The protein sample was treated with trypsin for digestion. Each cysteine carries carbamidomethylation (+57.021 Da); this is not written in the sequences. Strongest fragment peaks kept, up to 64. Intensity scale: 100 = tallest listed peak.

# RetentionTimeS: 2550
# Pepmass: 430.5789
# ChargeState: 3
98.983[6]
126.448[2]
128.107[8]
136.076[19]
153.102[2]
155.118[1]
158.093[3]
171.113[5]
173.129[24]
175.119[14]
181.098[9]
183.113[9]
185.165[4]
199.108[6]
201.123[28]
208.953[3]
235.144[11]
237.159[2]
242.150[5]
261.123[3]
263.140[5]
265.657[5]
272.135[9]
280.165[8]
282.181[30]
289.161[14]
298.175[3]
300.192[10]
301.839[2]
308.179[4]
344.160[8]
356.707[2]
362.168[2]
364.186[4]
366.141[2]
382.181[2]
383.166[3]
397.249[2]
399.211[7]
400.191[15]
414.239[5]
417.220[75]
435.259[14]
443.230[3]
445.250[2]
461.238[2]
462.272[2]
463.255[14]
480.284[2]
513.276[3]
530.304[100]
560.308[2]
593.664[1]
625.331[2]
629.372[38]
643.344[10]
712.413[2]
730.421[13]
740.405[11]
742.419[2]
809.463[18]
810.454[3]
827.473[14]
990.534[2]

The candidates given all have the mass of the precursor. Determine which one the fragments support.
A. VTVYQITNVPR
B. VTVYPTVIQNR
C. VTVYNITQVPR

B - VTVYPTVIQNR.

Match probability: 99%
Explained peaks:
175.119 → y1 +R
289.161 → y2 +N
417.220 → y3 +Q
530.304 → y4 +I
265.657 → y4++
629.372 → y5 +V
730.421 → y6 +T
827.473 → y7 +P
414.239 → y7++
990.534 → y8 +Y
201.123 → b2 +VT
300.192 → b3 +V
463.255 → b4 +Y
560.308 → b5 +P
158.093 → y1-NH3
272.135 → y2-NH3
399.211 → y3-H2O
400.191 → y3-NH3
513.276 → y4-NH3
712.413 → y6-H2O
356.707 → y6-H2O++
809.463 → y7-H2O
183.113 → b2-H2O
282.181 → b3-H2O
643.344 → b6-H2O
742.419 → b7-H2O
173.129 → a2
435.259 → a4
171.113 → int PT-CO
181.098 → int PT-H2O
199.108 → int PT
235.144 → int VY-CO
242.150 → int IQ
261.123 → int YP
263.140 → int VY
280.165 → int PTV-H2O
298.175 → int PTV
364.186 → int TVY
461.238 → int TVYP
136.076 → imm. Y